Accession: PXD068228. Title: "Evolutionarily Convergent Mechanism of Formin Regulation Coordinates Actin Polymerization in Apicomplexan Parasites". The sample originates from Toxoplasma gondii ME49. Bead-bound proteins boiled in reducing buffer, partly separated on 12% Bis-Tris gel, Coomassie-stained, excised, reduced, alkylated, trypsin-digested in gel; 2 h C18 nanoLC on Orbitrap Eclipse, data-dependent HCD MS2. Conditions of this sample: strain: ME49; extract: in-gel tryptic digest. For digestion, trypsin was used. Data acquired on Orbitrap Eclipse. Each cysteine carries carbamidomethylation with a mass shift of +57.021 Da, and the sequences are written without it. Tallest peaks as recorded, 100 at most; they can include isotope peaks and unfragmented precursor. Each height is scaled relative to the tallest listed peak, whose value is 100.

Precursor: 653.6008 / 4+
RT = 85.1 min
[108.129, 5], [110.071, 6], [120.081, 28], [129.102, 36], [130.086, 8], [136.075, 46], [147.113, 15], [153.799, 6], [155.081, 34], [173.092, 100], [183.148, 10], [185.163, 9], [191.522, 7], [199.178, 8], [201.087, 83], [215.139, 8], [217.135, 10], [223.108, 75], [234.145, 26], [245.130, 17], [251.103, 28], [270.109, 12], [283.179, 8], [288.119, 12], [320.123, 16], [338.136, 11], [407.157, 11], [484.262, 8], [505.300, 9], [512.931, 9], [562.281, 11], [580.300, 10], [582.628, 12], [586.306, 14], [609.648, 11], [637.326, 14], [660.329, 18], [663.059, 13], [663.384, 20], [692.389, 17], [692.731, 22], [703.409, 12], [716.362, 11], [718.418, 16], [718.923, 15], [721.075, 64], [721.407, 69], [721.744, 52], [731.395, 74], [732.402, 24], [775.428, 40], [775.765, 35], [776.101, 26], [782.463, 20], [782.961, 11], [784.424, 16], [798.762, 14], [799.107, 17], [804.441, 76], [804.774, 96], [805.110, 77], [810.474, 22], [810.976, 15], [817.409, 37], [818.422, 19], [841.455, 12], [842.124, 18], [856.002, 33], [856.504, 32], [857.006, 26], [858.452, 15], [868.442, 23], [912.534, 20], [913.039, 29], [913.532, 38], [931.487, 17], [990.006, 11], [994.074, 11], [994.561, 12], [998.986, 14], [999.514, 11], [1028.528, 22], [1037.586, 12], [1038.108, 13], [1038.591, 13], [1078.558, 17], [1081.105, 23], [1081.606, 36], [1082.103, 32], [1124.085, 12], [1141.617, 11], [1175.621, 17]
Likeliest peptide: AESYSSYIFKVLKQVHPETGISK, probability 99%
Modifications: none
Chemical formula: C120H187N29O36
Calculated mass: 2610.3694 Da
Identified fragments:
- 110.071: H immonium
- 120.081: F immonium
- 129.102: y1-H2O
- 130.086: y1-NH3
- 136.075: Y immonium
- 147.113: y1
- 173.092: a2
- 201.087: b2
- 223.108: int(SY-CO)
- 234.145: y2
- 251.103: int(SY)
- 270.109: b3-H2O
- 288.119: b3
- 320.123: int(SYS-H2O)
- 338.136: int(SYS)
- 484.262: y9++
- 505.300: y5
- 663.059: y17+++
- 718.418: y13++
- 718.923: y13++ 13C
- 721.075: y19+++
- 721.407: y19+++ 13C
- 721.744: y19+++ 13C2
- 731.395: y7
- 732.402: y7 13C
- 775.428: y20+++
- 775.765: y20+++ 13C
- 776.101: y20+++ 13C2
- 782.463: y14++
- 782.961: y14++ 13C
- 804.441: y21+++
- 804.774: y21+++ 13C
- 805.110: y21+++ 13C2
- 856.002: y15++
- 856.504: y15++ 13C
- 857.006: y15++ 13C2
- 868.442: y8
- 912.534: y16++
- 913.039: y16++ 13C
- 994.074: y17++
- 1037.586: y18++
- 1078.558: y10-NH3
- 1081.105: y19++
- 1081.606: y19++ 13C
- 1082.103: y19++ 13C2
- 1124.085: b20-H2O++